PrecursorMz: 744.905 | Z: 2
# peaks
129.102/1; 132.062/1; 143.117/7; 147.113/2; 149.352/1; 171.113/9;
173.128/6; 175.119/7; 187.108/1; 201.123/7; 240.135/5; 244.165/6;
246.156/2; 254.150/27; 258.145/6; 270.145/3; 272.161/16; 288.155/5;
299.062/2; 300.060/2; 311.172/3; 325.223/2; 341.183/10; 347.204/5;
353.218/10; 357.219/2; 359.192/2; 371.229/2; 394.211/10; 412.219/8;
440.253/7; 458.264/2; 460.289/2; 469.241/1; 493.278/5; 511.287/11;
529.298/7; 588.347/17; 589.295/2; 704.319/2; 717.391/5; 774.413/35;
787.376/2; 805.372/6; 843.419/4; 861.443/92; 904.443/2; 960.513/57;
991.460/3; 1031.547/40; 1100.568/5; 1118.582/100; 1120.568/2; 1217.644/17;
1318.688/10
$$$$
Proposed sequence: AVTVSAVSGEGALTAR
Reliability: confident
Modifications: none
Chemical formula: C62H109N19O23
Share of listed intensity explained: 88%
Backbone bonds with an ion: 13 of 15
Protein: type I protein arginine methyltransferase (LOC113494393, A0A7E5VJN9)
Taxon: Trichoplusia ni
Order not shown by the fragments: A1-V2, G11-A12
Identified fragments: 1118.582: y12+, 861.443: y9+, 960.513: y10+, 1031.547: y11+, 774.413: y8+, 254.150: b3-H2O+, 1217.644: y13+, 588.347: y6+, 272.161: b3+, 511.287: b6-H2O+, 353.218: b4-H2O+, 1318.688: y14+, 171.113: b2+, 143.117: a2+, 529.298: b6+, 440.253: b5-H2O+, 175.119: y1+, 201.123: VT internal, 173.128: VT-CO internal, 244.165: a3+, 258.145: VSA internal, 288.155: TVS internal, 717.391: y7+, 347.204: y3+, 1100.568: y12-H2O+, 240.135: VSA-H2O internal, 270.145: TVS-H2O internal, 359.192: TVSA internal, 371.229: b4+, 458.264: b5+, 246.156: y2+, 460.289: y4+, 187.108: VS internal

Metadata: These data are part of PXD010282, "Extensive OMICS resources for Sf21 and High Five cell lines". Organisms in this study: Spodoptera frugiperda and Trichoplusia ni. The peptides result from digestion with trypsin. Peaks come from MaxQuant's processed lists, in which most multiply charged fragments are given as 1+.